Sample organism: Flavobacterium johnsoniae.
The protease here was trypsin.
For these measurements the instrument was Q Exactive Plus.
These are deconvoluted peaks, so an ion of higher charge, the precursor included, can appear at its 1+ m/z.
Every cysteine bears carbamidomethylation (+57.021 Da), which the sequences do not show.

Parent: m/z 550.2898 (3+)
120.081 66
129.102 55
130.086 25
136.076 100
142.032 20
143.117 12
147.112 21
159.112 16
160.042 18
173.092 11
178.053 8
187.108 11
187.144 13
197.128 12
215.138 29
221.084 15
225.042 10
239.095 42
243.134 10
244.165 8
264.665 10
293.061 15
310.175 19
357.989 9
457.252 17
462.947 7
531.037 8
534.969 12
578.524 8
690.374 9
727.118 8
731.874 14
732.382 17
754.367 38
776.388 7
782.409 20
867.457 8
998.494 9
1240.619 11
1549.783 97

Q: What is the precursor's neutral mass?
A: Using (m/z − 1.00728) × 3, the mass is 1647.848 Da.

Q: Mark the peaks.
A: 129.102: y1-H2O, 130.086: y1-NH3, 136.076: Imm-Y, 147.112: y1, 159.112: a2, 187.108: b2, 197.128: internal VP, 215.138: internal EI-CO, 243.134: internal EI, 310.175: y2, 457.252: b4, 731.874: y12++, 732.382: y12++ iso1, 754.367: y6, 782.409: b7, 867.457: y7, 1549.783: y13

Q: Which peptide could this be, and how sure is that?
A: VSNRVPEISDELYK
Confidence: near certain

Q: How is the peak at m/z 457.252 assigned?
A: m/z 457.252: b4, the first 4 residues (VSNR), charge 1+.